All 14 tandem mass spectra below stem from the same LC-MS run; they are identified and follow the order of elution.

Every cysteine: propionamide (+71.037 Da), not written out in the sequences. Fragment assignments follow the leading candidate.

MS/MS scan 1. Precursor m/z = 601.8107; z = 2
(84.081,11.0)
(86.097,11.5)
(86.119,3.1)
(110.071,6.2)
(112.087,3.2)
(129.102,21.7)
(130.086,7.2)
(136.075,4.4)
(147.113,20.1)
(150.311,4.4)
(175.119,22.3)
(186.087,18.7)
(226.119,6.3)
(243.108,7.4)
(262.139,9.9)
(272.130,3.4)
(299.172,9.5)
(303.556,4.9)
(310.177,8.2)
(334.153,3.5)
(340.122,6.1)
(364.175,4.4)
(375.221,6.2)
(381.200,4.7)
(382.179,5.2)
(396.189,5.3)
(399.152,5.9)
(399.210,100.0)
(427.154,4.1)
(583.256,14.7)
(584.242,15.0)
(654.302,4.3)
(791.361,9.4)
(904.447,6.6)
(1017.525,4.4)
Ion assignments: 147.11: y1 | 310.18: y2 | 654.30: y5 | 791.36: y6 | 396.19: y6 2+ | 904.45: y7 | 1017.53: y8 | 186.09: b2 | 299.17: b3 | 129.10: y1-H2O | 130.09: y1-NH3 | 84.08: imm(K-NH3) | 86.10: imm(L/I) | 110.07: imm(H) | 136.08: imm(Y)
Hits: {"GQILHSQEYK": "99%"}
Calculated monoisotopic mass: 1201.6091 Da
Matched intensity: 39%
Measured neutral mass: 1201.607 Da
Order taken from the database: G1-Q2, S6-E8

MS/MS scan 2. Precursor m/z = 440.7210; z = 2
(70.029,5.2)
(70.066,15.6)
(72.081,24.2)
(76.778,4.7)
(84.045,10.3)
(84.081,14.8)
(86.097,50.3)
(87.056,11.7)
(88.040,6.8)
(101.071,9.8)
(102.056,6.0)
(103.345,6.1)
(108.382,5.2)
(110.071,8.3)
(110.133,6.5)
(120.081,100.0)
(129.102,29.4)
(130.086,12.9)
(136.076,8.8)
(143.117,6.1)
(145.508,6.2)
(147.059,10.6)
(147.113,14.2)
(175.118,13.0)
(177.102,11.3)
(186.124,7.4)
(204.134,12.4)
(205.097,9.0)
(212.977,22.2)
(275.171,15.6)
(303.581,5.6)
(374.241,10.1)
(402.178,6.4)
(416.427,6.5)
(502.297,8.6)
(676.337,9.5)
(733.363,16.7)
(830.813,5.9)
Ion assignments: 147.11: y1 | 204.13: y2 | 275.17: y3 | 374.24: y4 | 502.30: y5 | 733.36: y7 | 205.10: b2 | 129.10: y1-H2O | 130.09: y1-NH3 | 186.12: y2-H2O | 177.10: a2 | 402.18: int(CQV) | 72.08: imm(V) | 84.05: imm(Q-NH3) | 84.08: imm(K-NH3) | 101.07: imm(Q) | 120.08: imm(F)
Hits: {"FGCQVAGK": "99%"}
Calculated monoisotopic mass: 879.4273 Da
Matched intensity: 59%
Measured neutral mass: 879.427 Da
Order taken from the database: none

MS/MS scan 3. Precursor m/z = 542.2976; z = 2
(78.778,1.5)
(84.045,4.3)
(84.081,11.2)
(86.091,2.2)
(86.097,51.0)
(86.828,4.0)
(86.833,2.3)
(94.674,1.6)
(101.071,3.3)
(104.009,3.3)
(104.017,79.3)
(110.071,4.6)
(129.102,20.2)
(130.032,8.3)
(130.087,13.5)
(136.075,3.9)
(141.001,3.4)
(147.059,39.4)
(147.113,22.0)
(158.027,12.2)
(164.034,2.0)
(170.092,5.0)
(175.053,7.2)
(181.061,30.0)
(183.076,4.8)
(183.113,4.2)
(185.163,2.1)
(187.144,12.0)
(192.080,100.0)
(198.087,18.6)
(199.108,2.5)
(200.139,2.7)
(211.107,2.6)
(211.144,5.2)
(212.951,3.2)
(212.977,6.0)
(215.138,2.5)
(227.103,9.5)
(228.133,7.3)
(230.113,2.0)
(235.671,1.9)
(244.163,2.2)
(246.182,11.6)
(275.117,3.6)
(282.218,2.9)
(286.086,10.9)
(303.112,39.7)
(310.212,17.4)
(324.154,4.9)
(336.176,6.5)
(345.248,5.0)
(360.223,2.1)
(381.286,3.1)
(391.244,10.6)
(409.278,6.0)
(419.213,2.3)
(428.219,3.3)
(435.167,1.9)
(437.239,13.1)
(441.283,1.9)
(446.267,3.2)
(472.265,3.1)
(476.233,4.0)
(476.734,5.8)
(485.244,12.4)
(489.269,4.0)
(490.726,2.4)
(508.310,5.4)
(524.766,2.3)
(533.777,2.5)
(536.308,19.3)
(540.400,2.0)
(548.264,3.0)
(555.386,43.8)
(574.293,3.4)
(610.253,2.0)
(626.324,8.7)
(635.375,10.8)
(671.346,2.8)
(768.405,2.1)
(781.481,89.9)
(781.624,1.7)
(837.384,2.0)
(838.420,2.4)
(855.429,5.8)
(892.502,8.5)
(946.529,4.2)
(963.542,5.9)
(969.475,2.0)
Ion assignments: 147.11: y1 | 246.18: y2 | 345.25: y3 | 555.39: y5 | 781.48: y7 | 391.24: y7 2+ | 303.11: b2 | 838.42: b7 | 129.10: y1-H2O | 130.09: y1-NH3 | 446.27: y8-H2O 2+ | 286.09: b2-NH3 | 147.06: a1 | 275.12: a2 | 310.21: int(PLV) | 324.15: int(PEP) | 409.28: int(PLVV) | 437.24: int(PEPL) | 536.31: int(PEPLV) | 635.38: int(PEPLVV) | 84.05: imm(E-H2O) | 84.08: imm(K-NH3) | 86.10: imm(L/I) | 101.07: imm(Q)
Hits: {"CQPEPLVVK": "99%"}
Calculated monoisotopic mass: 1082.5794 Da
Matched intensity: 49%
Measured neutral mass: 1082.581 Da
Order taken from the database: C1-Q2, P3-E4, P5-L6

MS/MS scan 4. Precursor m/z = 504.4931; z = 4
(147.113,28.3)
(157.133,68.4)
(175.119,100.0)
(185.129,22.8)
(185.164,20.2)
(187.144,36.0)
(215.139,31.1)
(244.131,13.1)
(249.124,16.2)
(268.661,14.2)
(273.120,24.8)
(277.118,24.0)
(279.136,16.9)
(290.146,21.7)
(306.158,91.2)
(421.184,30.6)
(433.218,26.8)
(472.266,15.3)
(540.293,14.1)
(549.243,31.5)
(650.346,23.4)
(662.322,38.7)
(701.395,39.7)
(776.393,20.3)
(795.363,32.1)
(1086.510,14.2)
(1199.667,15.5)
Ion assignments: 175.12: y1 | 306.16: y2 | 421.18: y3 | 549.24: y4 | 662.32: y5 | 185.13: b2 | 157.13: a2
Hits: {"ALEEETKSHEAQIQDMR": "90%"}
Calculated monoisotopic mass: 2013.9426 Da
Matched intensity: 46%
Measured neutral mass: 2013.943 Da
Order taken from the database: A1-L2, E3-Q12

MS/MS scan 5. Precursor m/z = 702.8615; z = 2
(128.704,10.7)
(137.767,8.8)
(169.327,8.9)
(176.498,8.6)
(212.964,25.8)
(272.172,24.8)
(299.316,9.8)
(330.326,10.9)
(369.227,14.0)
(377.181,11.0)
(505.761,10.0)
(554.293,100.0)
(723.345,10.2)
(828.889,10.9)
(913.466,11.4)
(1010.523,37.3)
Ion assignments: 272.17: y2 | 369.23: y3 | 913.47: y8 | 1010.52: y9 | 505.76: y9 2+ | 554.29: y10 2+ | 377.18: b4-H2O
Hits: {"EPAPPSLESQPPR": "90%"}
Calculated monoisotopic mass: 1403.7045 Da
Matched intensity: 67%
Measured neutral mass: 1403.708 Da
Order taken from the database: E1-A3, S6-Q10, P12-R13

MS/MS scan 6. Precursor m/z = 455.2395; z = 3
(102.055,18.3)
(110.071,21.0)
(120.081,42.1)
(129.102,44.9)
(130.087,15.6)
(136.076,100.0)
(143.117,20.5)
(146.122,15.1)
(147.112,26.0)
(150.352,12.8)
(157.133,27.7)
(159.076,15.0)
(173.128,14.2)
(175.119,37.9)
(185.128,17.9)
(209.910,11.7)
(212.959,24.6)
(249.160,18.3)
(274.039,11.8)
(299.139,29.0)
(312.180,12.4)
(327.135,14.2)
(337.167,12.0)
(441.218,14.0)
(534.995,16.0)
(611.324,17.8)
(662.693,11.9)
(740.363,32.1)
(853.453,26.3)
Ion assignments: 175.12: y1 | 312.18: y2 | 441.22: y3 | 611.32: y5 | 740.36: y6 | 853.45: y7 | 185.13: b2 | 157.13: a2 | 299.14: int(YY-CO) | 327.14: int(YY) | 102.06: imm(E) | 110.07: imm(H) | 136.08: imm(Y)
Hits: {"IAYYIEGIEHR": "99%"}
Calculated monoisotopic mass: 1362.6932 Da
Matched intensity: 54%
Measured neutral mass: 1362.697 Da
Order taken from the database: I1-A2, G7-I8

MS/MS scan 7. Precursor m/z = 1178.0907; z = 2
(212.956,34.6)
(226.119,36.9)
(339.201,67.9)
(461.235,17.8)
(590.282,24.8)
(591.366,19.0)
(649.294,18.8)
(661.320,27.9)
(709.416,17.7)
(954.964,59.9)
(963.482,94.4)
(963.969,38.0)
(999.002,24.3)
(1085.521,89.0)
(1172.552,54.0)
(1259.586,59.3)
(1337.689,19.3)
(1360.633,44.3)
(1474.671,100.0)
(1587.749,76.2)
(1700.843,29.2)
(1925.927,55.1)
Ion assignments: 461.24: y4 | 590.28: y5 | 661.32: y6 | 1085.52: y10 | 1172.55: y11 | 1259.59: y12 | 1360.63: y13 | 1474.67: y14 | 1587.75: y15 | 1700.84: y16 | 963.48: y18 2+ | 999.00: y19 2+ | 954.96: y18-NH3 2+ | 226.12: int(PQ) | 339.20: int(PQI)
Hits: {"LGSTAPQILNTSSPAQQAENEAK": "99%"}
Calculated monoisotopic mass: 2354.1714 Da
Matched intensity: 80%
Measured neutral mass: 2354.167 Da
Order taken from the database: L1-T4, P6-Q7, P14-Q17, N20-K23

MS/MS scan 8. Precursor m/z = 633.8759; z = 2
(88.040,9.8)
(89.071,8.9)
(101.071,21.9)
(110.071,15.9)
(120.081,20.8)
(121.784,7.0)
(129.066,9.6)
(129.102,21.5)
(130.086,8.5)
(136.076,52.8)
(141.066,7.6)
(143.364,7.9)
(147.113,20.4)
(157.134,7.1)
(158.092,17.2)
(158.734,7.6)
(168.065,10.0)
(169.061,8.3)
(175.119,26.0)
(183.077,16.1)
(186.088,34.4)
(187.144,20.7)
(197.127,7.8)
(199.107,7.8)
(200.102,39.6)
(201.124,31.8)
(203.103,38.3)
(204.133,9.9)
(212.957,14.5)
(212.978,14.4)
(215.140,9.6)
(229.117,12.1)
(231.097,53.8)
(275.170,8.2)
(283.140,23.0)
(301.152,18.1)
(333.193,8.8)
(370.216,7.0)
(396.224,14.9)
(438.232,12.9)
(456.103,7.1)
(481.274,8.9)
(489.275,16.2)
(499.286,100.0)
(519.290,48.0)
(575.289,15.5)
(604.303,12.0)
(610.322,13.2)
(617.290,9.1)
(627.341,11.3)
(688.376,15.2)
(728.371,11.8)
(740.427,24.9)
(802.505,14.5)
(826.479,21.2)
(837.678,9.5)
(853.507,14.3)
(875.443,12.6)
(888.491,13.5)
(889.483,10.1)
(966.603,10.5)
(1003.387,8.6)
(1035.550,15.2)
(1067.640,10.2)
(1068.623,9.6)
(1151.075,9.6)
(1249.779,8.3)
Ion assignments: 147.11: y1 | 204.13: y2 | 499.29: y5 | 627.34: y6 | 740.43: y7 | 853.51: y8 | 966.60: y9 | 1067.64: y10 | 200.10: b2 | 301.15: b3 | 129.10: y1-H2O | 130.09: y1-NH3 | 481.27: y5-H2O | 610.32: y6-NH3 | 183.08: b2-NH3 | 283.14: b3-H2O | 396.22: b4-H2O | 101.07: imm(Q)
Hits: {"AQTLILQPPTGK": "99%"}
Calculated monoisotopic mass: 1265.7343 Da
Matched intensity: 34%
Measured neutral mass: 1265.737 Da
Order taken from the database: A1-Q2, P8-T10

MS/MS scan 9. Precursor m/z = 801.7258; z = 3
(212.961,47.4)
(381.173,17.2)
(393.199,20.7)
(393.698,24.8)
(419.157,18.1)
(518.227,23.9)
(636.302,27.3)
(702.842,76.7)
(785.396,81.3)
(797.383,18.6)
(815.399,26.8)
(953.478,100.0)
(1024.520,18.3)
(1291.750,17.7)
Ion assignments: 785.40: y8 | 393.20: y8 2+ | 953.48: y10 | 1024.52: y11 | 702.84: y15 2+ | 419.16: b4 | 518.23: b5 | 815.40: b8 | 797.38: b8-H2O
Hits: {"AAEM(ox)VPSLPSPPADAPAPASNPSGR": "90%"}
Calculated monoisotopic mass: 2402.1536 Da
Matched intensity: 74%
Measured neutral mass: 2402.156 Da
Order taken from the database: A1-M4, P6-L8, P9-S10, P11-D14, P16-A17, P18-R25

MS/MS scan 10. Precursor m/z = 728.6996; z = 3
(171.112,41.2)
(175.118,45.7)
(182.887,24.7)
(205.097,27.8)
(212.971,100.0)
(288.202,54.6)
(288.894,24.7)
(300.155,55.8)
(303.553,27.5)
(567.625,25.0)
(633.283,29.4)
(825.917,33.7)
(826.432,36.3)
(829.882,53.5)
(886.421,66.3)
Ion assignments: 175.12: y1 | 288.20: y2 | 886.42: y16 2+ | 171.11: b2 | 300.16: b3 | 829.88: b16 2+
Hits: {"GLEIIGTYAQTEMGHGTHLR": "90%"}
Calculated monoisotopic mass: 2183.0793 Da
Matched intensity: 49%
Measured neutral mass: 2183.077 Da
Order taken from the database: G1-L2, I5-G16, T17-H18

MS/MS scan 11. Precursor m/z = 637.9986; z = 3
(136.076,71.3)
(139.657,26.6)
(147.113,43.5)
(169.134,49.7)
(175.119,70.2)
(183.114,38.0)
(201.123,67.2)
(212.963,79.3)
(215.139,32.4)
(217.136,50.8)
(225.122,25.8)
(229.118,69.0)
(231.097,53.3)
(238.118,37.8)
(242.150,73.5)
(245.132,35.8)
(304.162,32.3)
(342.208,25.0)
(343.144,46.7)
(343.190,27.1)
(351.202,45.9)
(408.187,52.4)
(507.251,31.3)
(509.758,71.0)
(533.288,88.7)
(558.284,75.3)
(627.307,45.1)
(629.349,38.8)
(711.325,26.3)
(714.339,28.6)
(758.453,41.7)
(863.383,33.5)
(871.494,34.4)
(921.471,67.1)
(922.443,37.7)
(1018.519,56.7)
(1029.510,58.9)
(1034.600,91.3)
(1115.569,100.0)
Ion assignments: 175.12: y1 | 921.47: y8 | 1018.52: y9 | 509.76: y9 2+ | 1115.57: y10 | 558.28: y10 2+ | 229.12: b2 | 342.21: b3 | 201.12: a2 | 242.15: int(VAA) | 343.14: int(PAC) | 136.08: imm(Y)
Hits: {"EVIPACLPPPNYMVAAR": "90%"}
Calculated monoisotopic mass: 1910.9747 Da
Matched intensity: 40%
Measured neutral mass: 1910.974 Da
Order taken from the database: E1-V2, P4-L7, P10-A16

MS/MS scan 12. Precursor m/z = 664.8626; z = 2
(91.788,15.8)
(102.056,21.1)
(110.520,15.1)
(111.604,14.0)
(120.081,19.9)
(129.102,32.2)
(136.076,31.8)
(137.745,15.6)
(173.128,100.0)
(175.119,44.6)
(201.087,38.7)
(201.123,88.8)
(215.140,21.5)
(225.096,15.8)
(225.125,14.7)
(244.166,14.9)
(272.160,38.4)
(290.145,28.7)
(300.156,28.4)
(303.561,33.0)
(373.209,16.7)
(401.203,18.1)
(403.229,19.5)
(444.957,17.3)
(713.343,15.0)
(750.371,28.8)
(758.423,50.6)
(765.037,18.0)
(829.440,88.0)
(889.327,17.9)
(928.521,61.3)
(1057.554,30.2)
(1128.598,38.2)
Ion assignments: 175.12: y1 | 290.15: y2 | 403.23: y3 | 758.42: y6 | 829.44: y7 | 928.52: y8 | 1057.55: y9 | 1128.60: y10 | 201.12: b2 | 272.16: b3 | 401.20: b4 | 173.13: a2 | 244.17: a3 | 373.21: a4 | 201.09: int(AE) | 300.16: int(AEV) | 102.06: imm(E)
Hits: {"SLAEVANQLLDR": "99%"}
Calculated monoisotopic mass: 1327.7096 Da
Matched intensity: 69%
Measured neutral mass: 1327.711 Da
Order taken from the database: S1-L2, N7-L9

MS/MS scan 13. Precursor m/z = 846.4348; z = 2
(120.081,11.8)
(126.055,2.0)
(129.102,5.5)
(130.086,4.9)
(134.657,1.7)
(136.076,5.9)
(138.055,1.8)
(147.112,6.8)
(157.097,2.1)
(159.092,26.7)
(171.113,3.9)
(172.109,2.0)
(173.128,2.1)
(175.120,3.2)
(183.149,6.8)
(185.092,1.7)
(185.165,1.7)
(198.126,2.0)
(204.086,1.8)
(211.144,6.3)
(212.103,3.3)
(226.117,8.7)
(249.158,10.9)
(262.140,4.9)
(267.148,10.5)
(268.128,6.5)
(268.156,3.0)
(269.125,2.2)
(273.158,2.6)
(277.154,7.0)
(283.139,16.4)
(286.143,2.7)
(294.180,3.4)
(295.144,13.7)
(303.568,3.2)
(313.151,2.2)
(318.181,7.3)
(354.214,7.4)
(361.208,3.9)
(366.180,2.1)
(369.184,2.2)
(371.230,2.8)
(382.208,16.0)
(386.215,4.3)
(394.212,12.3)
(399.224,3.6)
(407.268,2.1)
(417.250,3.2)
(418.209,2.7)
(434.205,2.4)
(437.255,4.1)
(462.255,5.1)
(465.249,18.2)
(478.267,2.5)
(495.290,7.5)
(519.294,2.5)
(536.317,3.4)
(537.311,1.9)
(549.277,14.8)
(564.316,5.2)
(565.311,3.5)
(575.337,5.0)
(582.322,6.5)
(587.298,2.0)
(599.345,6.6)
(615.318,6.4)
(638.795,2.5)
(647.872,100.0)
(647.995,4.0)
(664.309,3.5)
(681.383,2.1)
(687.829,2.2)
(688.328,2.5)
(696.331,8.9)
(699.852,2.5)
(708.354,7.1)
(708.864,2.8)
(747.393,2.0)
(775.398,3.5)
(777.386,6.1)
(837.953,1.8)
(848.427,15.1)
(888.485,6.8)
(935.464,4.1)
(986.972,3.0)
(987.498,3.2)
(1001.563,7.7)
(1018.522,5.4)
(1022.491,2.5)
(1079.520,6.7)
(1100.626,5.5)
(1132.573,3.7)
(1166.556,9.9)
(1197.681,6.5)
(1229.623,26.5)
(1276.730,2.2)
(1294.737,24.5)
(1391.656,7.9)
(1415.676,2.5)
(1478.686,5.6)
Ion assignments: 175.12: y1 | 386.22: y3 | 549.28: y4 | 664.31: y5 | 777.39: y6 | 848.43: y7 | 1018.52: y9 | 1132.57: y10 | 1229.62: y11 | 615.32: y11 2+ | 708.35: y12 2+ | 277.15: b2 | 369.18: y3-NH3 | 699.85: y12-NH3 2+ | 249.16: a2 | 269.13: int(PNG) | 382.21: int(PNGL) | 136.08: imm(Y) | 159.09: imm(W)
Hits: {"IYWPNGLALDYPNR": "99%"}
Calculated monoisotopic mass: 1690.8467 Da
Matched intensity: 25%
Measured neutral mass: 1690.855 Da
Order taken from the database: I1-Y2, G6-L7, P12-N13
Another precursor seems to contribute: TSPLPPGPSPEIIIFK, 2+, precursor 846.98. Ions: 147.11: y1 | 294.18: y2 | 399.22: b4 | 407.27: y3 | 1197.68: y11 | 1294.74: y12

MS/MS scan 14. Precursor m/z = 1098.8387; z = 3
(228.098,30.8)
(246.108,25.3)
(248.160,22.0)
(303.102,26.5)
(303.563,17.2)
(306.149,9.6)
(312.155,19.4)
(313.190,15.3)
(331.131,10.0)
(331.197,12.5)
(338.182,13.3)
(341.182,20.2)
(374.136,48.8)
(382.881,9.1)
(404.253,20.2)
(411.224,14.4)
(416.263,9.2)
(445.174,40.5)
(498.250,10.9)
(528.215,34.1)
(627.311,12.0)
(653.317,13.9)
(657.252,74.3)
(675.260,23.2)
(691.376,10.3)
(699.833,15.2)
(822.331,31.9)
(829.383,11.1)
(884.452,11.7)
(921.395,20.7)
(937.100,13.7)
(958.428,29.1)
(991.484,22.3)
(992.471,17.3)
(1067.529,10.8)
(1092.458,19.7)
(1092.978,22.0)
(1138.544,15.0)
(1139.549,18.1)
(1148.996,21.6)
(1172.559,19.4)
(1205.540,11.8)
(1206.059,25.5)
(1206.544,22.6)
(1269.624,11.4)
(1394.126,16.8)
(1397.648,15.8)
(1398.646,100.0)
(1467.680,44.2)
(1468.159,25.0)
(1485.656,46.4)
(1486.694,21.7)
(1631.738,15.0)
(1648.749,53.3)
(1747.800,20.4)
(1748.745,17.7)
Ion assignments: 338.18: y2 | 829.38: y6 | 958.43: y7 | 1172.56: y9 | 1398.65: y11 | 699.83: y11 2+ | 1648.75: y13 | 1747.80: y14 | 303.10: b2 | 374.14: b3 | 445.17: b4 | 675.26: b6 | 822.33: b7 | 921.40: b8 | 1467.68: y12-H2O | 1631.74: y13-NH3 | 528.22: b5-H2O | 657.25: b6-H2O | 312.16: int(PDV) | 411.22: int(PDVV)
Hits: {"(ac)-MEAATEFVVESPDVVYSPETIEAQYEYR": "90%"}
Calculated monoisotopic mass: 3293.4962 Da
Matched intensity: 51%
Measured neutral mass: 3293.494 Da
Order taken from the database: M1-E2, T5-E6, V9-V14, Y16-S17, P18-E19, T20-I21, A23-E26, Y27-R28

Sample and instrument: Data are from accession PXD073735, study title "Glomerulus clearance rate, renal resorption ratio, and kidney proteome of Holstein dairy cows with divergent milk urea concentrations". This sample is of Bos taurus origin. Sample details: strain: German Holstein; material: kidney cortex and medulla; medium: total mixed ration, 15% crude protein. Digestion of the proteins employed trypsin. The measurements were made on Q Exactive HF.